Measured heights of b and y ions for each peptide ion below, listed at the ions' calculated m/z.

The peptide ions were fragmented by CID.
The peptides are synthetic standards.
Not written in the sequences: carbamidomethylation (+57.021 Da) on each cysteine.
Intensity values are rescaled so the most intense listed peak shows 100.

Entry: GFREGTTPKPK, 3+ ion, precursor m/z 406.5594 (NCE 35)
147.113	2	y1
235.160	21	y4^2
244.166	14	y2
245.624	2	b4^2
285.684	9	y5^2
324.659	2	b6^2
336.208	2	y6^2
361.198	18	b3
364.719	4	y7^2
372.261	3	y3
375.182	6	b7^2
469.313	100	y4
487.756	1	b9^2
490.241	9	b4
507.291	7	y9^2
536.283	6	b10^2
547.262	8	b5
570.361	15	y5
648.310	11	b6
749.358	10	b7

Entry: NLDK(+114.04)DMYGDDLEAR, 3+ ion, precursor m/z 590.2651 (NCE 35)
228.134	7	b2
246.156	3	y2
343.161	1	b3
375.199	7	y3
388.183	1	y7^2
416.187	1	b6^2
469.714	8	y8^2
488.283	7	y4
497.719	4	b7^2
526.229	3	b8^2
535.235	2	y9^2
583.743	1	b9^2
603.310	5	y5
641.256	3	b10^2
697.798	2	b11^2
700.326	2	b5
713.817	6	y11^2
718.337	4	y6
762.320	4	b12^2
771.330	100	y12^2
775.358	15	y7
827.872	2	y13^2
831.367	3	b6
938.421	3	y8
994.430	2	b7

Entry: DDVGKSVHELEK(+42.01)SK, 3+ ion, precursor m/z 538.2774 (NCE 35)
202.629	4	y3^2
231.061	10	b2
234.145	3	y2
267.150	1	y4^2
301.643	3	b6^2
330.130	5	b3
387.151	3	b4
388.213	2	y6^2
404.250	11	y3
419.706	23	b8^2
456.743	20	y7^2
484.228	31	b9^2
506.277	3	y8^2
515.246	9	b5
533.293	8	y4
549.793	10	y9^2
602.278	1	b6
605.291	6	b11^2
613.841	11	y10^2
642.351	100	y11^2
646.377	34	y5
690.344	3	b12^2
691.886	59	y12^2
701.346	9	b7
733.860	5	b13^2
749.399	2	y13^2
775.420	34	y6
838.405	4	b8
912.479	5	y7
1011.547	1	y8
1098.579	2	y9

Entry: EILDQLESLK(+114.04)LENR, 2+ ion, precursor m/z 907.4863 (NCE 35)
289.162	15	y2
356.218	3	b3
418.204	31	y3
471.245	4	b4
487.275	1	y7^2
531.289	77	y4
599.304	14	b5
608.338	2	y9^2
642.346	1	b10^2
672.367	6	y10^2
712.388	16	b6
729.881	26	y11^2
763.409	1	b12^2
773.426	100	y5
786.423	43	y12^2
841.430	24	b7
842.965	8	y13^2
886.510	29	y6
928.462	10	b8
973.543	80	y7
1041.546	26	b9
1102.585	75	y8
1215.669	36	y9
1283.684	21	b10
1343.728	15	y10
1396.768	11	b11
1458.755	11	y11
1525.811	11	b12
1571.839	2	y12
1639.854	5	b13

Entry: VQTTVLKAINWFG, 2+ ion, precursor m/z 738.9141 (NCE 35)
223.108	3	y2
228.134	4	b2
329.182	2	b3
409.187	8	y3
430.230	3	b4
523.230	32	y4
524.303	8	y9^2
529.298	12	b5
574.827	3	y10^2
625.351	8	y11^2
627.864	26	b11^2
636.314	11	y5
642.382	12	b6
689.380	7	y12^2
701.398	67	b12^2
707.351	19	y6
770.477	7	b7
835.446	22	y7
841.514	12	b8
948.530	39	y8
954.598	100	b9
1047.599	6	y9
1068.641	24	b10
1148.646	8	y10
1249.694	19	y11
1254.720	20	b11

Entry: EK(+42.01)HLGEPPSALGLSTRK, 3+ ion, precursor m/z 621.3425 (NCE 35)
275.653	2	b4^2
300.155	5	b2
303.214	2	y2
304.164	1	b5^2
331.203	6	y6^2
387.745	5	y7^2
404.262	5	y3
417.211	4	b7^2
423.264	2	y8^2
437.214	10	b3
465.738	4	b8^2
491.294	22	y4
509.254	3	b9^2
515.306	7	y10^2
544.772	18	b10^2
550.298	14	b4
563.833	100	y11^2
601.314	9	b11^2
604.378	11	y5
607.320	5	b5
628.354	3	y12^2
629.825	4	b12^2
656.865	98	y13^2
661.399	40	y6
686.367	3	b13^2
713.407	30	y14^2
729.883	4	b14^2
736.362	14	b6
774.483	10	y7
780.407	1	b15^2
781.936	44	y15^2
833.415	2	b7
858.457	14	b16^2
866.989	2	y16^2
932.552	4	y9
1029.605	3	y10
1088.537	3	b10
1126.658	2	y11
1312.722	1	y13

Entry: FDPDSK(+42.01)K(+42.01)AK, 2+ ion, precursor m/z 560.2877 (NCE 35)
263.103	4	b2
429.240	100	y7^2
486.753	2	y8^2
645.393	2	y5
760.420	1	y6
857.473	15	y7
973.463	1	b8

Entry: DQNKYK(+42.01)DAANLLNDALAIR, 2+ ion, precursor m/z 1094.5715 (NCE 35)
358.136	2	b3
359.240	9	y3
472.324	7	y4
486.231	7	b4
499.803	2	y9^2
543.361	52	y5
649.294	16	b5
658.388	13	y6
772.431	38	y7
819.400	25	b6
851.960	2	y15^2
858.913	2	b15^2
885.515	44	y8
916.007	29	y16^2
934.427	55	b7
950.974	2	b17^2
973.029	11	y17^2
998.599	28	y9
1005.464	11	b8
1007.516	1	b18^2
1037.058	56	y18^2
1076.501	16	b9
1112.642	42	y10
1183.679	40	y11
1190.544	7	b10
1254.716	100	y12
1303.628	10	b11
1369.743	61	y13
1416.712	10	b12
1530.755	7	b13
1539.849	46	y14
1645.782	22	b14
1702.912	36	y15
1716.819	2	b15
1829.903	5	b16
1831.007	8	y16
1900.940	3	b17

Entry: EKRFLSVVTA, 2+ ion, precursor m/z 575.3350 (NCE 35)
191.103	17	y2
290.171	8	y3
381.219	2	b6^2
389.239	2	y4
414.246	7	b3
430.753	12	b7^2
446.766	2	y8^2
476.271	5	y5
480.287	100	b8^2
510.814	23	y9^2
530.811	100	b9^2
561.314	4	b4
674.398	18	b5
736.424	1	y7
761.430	5	b6
860.499	40	b7
892.525	4	y8
959.567	70	b8

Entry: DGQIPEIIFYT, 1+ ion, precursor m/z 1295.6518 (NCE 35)
414.198	2	b4
640.294	4	b6
656.365	1	y5
753.378	20	b7
866.462	41	b8
882.461	54	y7
995.545	18	y8
1013.530	45	b9
1123.603	2	y9
1176.594	100	b10
1180.625	5	y10

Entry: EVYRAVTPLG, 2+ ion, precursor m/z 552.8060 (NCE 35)
189.123	2	y2
229.118	4	b2
286.176	69	y3
387.224	56	y4
392.182	2	b3
410.222	2	b7^2
438.751	3	y8^2
458.748	10	b8^2
486.292	3	y5
515.290	59	b9^2
619.320	1	b5
713.430	2	y7
718.388	55	b6
819.436	100	b7
876.494	10	y8

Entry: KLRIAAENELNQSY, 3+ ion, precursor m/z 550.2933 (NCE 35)
182.081	15	y1
269.113	12	y2
391.748	1	b7^2
397.172	2	y3
448.769	1	b8^2
511.371	3	b4
513.291	5	b9^2
626.854	13	b11^2
690.883	47	b12^2
734.399	100	b13^2

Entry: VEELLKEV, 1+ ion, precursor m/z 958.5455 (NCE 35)
358.161	9	b3
375.224	11	y3
471.245	16	b4
488.308	6	y4
584.329	30	b5
601.392	5	y5
712.424	13	b6
730.435	10	y6
841.467	100	b7
859.477	5	y7

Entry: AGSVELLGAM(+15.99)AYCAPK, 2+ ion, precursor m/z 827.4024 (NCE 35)
244.166	4	y2
315.203	10	y3
444.209	5	b5
475.233	17	y4
549.260	1	y10^2
557.293	9	b6
605.802	2	y11^2
638.297	18	y5
670.377	24	b7
709.334	20	y6
719.857	8	y13^2
727.398	11	b8
763.373	13	y14^2
791.884	9	y15^2
798.436	14	b9
856.369	19	y7
927.406	26	y8
945.471	8	b10
984.428	100	y9
1016.508	12	b11
1097.512	32	y10
1179.571	13	b12
1210.596	13	y11
1339.602	15	b13
1410.639	17	b14
1507.692	2	b15